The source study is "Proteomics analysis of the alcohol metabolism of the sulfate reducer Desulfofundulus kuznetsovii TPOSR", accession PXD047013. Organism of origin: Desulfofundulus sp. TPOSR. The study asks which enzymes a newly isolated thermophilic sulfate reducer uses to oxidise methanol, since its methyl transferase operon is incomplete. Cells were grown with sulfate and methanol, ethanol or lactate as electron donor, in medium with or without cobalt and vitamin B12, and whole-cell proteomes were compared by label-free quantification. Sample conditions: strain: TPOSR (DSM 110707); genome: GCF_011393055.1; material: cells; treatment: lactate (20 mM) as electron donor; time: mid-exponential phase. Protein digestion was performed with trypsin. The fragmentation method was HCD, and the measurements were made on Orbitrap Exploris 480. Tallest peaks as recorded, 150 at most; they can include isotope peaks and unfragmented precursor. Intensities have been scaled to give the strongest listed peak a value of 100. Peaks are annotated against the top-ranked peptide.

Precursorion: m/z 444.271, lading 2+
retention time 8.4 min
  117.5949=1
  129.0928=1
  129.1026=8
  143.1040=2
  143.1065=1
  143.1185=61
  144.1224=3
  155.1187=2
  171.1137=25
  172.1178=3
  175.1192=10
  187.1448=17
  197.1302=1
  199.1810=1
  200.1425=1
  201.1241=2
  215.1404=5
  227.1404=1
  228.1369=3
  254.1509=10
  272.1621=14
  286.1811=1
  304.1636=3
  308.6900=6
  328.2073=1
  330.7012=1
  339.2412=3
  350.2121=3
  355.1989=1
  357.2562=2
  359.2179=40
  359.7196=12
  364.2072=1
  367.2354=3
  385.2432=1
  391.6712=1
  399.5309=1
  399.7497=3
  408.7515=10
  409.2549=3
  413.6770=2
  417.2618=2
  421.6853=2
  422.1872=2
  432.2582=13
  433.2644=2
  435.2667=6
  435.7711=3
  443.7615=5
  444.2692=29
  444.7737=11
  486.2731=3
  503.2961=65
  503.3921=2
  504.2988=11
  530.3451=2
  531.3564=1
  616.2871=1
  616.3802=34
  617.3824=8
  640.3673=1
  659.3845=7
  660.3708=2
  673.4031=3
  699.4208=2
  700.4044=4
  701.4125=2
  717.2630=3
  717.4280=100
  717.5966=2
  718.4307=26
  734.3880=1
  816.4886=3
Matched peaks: 143.12 a2, 144.12 a2 isotope, 171.11 b2, 172.12 b2 isotope, 175.12 y1, 187.14 internal TI-CO, 197.13 internal TI-H2O, 201.12 internal VT, 215.14 internal TI, 254.15 b3-H2O, 272.16 b3, 304.16 y2, 308.69 y5^2+, 350.21 y6-H2O^2+, 359.22 y6^2+, 359.72 y6^2+ isotope, 367.24 b4-H2O, 385.24 b4, 399.75 y7-H2O^2+, 408.75 y7^2+, 409.25 y7^2+ isotope, 432.26 y3, 433.26 y3 isotope, 435.27 prec-H2O^2+, 435.77 prec-H2O^2+ isotope, 444.27 prec^2+, 444.77 prec^2+ isotope, 486.27 y4-NH3, 503.30 y4, 504.30 y4 isotope, 616.38 y5, 617.38 y5 isotope, 699.42 y6-H2O, 700.40 y6-NH3, 701.41 y6-NH3 isotope, 717.43 y6, 718.43 y6 isotope, 816.49 y7
ID: AVTIAKER
Match probability: 0.99
Runners-up: none
PTMs: none | Chemical formula: C38H70N12O12 | Cleavages seen: 7 of 7 | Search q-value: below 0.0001 | Measured neutral mass: 886.527 Da | Stretches of unproven order: none
Probably mixed in: AGVEINRK (2+), giving 228.14 b3, 417.26 y3, 530.35 y4, 659.38 y5